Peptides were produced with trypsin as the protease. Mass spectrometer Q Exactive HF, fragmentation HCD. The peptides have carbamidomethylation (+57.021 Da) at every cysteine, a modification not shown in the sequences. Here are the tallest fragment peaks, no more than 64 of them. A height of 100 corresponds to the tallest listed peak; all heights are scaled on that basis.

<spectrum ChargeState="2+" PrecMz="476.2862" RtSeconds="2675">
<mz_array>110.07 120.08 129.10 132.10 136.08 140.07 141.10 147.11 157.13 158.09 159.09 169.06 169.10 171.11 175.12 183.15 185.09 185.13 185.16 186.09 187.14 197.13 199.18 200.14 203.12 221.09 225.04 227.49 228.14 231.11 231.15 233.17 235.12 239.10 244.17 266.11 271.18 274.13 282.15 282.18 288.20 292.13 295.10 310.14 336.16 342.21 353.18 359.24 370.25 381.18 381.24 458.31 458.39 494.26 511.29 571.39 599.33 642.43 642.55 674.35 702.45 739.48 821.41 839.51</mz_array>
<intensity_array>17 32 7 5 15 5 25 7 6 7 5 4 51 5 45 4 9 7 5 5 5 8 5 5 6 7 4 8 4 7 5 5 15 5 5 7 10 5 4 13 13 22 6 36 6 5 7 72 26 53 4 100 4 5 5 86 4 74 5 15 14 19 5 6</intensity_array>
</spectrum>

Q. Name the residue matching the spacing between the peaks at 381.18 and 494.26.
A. The separation is 113.08, consistent with leucine or isoleucine (L/I) at residue mass 113.08.

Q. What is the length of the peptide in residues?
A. Length: 9 residues.

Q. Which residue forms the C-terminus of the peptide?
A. It is arginine (R).

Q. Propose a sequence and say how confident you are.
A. [-17.0265]-QTPALVALR
How sure: 0.99
Alternative assignments: -

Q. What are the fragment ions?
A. [(141.10, "internal PA-CO"), (157.13, "internal AL-CO"), (158.09, "y1-NH3"), (169.10, "internal PA"), (171.11, "internal VA"), (175.12, "y1"), (185.09, "a2"), (185.13, "internal AL"), (271.18, "y2-NH3"), (282.15, "a3"), (282.18, "internal PAL"), (288.20, "y2"), (292.13, "b3-H2O"), (310.14, "b3"), (342.21, "y3-NH3"), (353.18, "a4"), (359.24, "y3"), (370.25, "y7(2+)"), (381.18, "b4"), (458.31, "y4"), (494.26, "b5"), (571.39, "y5"), (642.43, "y6"), (739.48, "y7")]

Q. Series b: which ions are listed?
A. b3, b4 and b5.